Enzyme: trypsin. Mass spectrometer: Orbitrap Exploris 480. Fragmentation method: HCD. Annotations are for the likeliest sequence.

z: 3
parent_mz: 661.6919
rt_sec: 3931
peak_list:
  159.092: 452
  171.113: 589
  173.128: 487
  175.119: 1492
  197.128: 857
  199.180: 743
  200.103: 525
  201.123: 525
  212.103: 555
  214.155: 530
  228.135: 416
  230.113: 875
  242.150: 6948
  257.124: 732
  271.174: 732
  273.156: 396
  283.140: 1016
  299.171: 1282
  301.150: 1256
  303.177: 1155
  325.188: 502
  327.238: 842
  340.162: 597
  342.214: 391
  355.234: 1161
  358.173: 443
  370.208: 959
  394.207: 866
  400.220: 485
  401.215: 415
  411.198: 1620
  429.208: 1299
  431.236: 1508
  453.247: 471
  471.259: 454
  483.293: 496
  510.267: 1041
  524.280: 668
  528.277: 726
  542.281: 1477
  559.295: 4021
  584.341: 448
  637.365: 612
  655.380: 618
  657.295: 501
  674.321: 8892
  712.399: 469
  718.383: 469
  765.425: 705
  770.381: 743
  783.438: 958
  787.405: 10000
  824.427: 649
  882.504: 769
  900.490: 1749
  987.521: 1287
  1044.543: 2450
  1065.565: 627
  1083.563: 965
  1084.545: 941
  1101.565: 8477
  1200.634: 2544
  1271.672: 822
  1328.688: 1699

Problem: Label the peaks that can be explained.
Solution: 171.113 internal IG, 173.128 internal SI-CO, 175.119 y1, 200.103 internal AGA, 201.123 internal SI, 212.103 internal GAT-H2O, 214.155 a3, 228.135 internal GAV, 230.113 internal GAT, 242.150 b3, 257.124 internal QQ, 299.171 internal AGAV, 301.150 internal GATA, 303.177 y2, 327.238 a4, 355.234 b4, 394.207 y6(2+), 431.236 y3, 483.293 b6, 542.281 y10-H2O(2+), 559.295 y4, 584.341 b7, 637.365 b8-H2O, 655.380 b8, 657.295 y5-NH3, 674.321 y5, 712.399 b9, 765.425 b10-H2O, 770.381 y6-NH3, 783.438 b10, 787.405 y6, 882.504 b11, 900.490 y7, 987.521 y8, 1044.543 y9, 1065.565 b14-H2O, 1084.545 y10-NH3, 1101.565 y10, 1200.634 y11, 1271.672 y12, 1328.688 y13

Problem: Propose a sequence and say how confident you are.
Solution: GAIIGATAGAVGGSILDQQQR
ID confidence: 0.99

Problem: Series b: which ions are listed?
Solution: b3, b4, b6, b7, b8, b9, b10 and b11.

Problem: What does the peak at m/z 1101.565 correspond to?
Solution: What appears at m/z 1101.565 is y10, namely the last 10 residues (GGSILDQQQR), charge 1+.

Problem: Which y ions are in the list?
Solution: y1, y2, y3, y4, y5, y6, y7, y8, y9, y10, y11, y12 and y13.

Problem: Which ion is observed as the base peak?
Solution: The signal at m/z 787.405 corresponds to y6, namely the last 6 residues (LDQQQR), charge 1+.